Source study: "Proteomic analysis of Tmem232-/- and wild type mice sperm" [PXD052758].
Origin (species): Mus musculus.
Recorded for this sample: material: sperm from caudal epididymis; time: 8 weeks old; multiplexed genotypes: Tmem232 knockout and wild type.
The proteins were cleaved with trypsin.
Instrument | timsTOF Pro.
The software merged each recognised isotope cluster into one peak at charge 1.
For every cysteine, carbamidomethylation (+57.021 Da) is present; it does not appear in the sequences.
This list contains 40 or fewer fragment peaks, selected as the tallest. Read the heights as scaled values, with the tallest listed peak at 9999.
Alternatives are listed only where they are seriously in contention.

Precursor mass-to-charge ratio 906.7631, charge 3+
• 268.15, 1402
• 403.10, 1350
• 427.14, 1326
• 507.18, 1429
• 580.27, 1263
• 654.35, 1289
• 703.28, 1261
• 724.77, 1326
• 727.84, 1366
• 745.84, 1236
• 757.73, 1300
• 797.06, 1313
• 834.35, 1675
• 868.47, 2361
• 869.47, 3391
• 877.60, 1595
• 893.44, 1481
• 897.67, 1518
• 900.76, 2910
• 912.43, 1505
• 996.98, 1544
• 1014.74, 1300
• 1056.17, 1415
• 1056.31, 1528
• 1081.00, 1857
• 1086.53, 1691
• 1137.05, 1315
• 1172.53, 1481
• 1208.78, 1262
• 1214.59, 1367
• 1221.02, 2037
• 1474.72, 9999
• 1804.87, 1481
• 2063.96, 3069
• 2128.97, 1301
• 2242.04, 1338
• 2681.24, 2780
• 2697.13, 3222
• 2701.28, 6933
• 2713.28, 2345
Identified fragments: y12 at 1474.72 | y15 at 1804.87 | y18 at 2063.96 | p-H2O+++ at 900.76
Best candidate: QYSYITGTQAMPPLFSLGYHQCR
How sure: 60%
Other candidates: none
Measured neutral mass: 2717.267 Da